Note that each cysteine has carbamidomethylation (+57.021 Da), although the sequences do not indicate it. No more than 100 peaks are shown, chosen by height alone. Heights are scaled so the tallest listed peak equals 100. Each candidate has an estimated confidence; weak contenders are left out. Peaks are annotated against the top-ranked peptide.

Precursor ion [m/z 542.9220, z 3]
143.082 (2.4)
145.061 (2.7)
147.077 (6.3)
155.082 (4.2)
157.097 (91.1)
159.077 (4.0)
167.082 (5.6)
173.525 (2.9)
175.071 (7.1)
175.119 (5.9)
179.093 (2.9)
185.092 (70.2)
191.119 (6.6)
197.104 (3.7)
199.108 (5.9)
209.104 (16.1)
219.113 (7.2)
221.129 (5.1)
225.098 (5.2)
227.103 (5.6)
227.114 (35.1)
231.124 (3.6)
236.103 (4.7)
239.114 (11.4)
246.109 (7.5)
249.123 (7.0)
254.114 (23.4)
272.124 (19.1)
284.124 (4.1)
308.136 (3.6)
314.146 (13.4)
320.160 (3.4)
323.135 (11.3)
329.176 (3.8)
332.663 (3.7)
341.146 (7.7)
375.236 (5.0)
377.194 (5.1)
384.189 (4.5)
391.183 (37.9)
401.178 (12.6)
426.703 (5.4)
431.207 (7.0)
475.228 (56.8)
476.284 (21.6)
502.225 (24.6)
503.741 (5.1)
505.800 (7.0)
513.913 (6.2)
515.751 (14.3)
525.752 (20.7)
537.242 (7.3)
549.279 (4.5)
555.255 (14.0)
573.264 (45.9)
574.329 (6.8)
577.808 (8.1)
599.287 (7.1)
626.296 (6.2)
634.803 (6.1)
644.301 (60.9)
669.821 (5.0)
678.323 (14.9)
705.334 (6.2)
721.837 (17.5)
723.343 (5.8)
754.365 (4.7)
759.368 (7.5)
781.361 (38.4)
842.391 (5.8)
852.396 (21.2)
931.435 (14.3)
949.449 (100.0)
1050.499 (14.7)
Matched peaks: y(2) (227.11), y(3) (314.15), y(4) (401.18), y(5) (502.23), y(6) (573.26), y(7) (644.30), y(8) (781.36), y(8)^2+ (391.18), y(9) (852.40), y(9)^2+ (426.70), y(10) (949.45), y(10)^2+ (475.23), y(11) (1050.50), y(11)^2+ (525.75), y(12)^2+ (599.29), y(13)^2+ (634.80), y(15)^2+ (721.84), y(16)^3+ (513.91), b(2) (185.09), b(3) (272.12), y(2)-H2O (209.10), y(6)-H2O (555.26), y(7)-H2O (626.30), y(10)-H2O (931.44), b(2)-H2O (167.08), b(3)-H2O (254.11), b(4)-H2O (341.15), a(2) (157.10), parent-NH3^3+ (537.24), AA internal (143.08), SS-CO internal (147.08), SA internal (159.08), SS internal (175.07), AF-CO internal (191.12), SH-CO internal (197.10), TP internal (199.11), AF internal (219.11), FT-CO internal (221.13), SH internal (225.10), SSA internal (246.11), FT internal (249.12), AFT internal (320.16), PAHA internal (377.19), PAHAAT internal (549.28)
Rank 1: SPSSAFTPAHAATSSHA [99%]
Elemental formula: C69H103N21O25; Calculated monoisotopic mass: 1625.7434 Da; Mass error: +0.5 ppm; Share of listed intensity explained: 82%; Bonds covered: 15 of 16; Precursor neutral mass: 1625.744 Da; Order not fixed by the main ion series: H16-A17

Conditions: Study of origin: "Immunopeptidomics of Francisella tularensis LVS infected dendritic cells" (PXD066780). Prep note: protease digestion skipped. The instrument used was Q Exactive.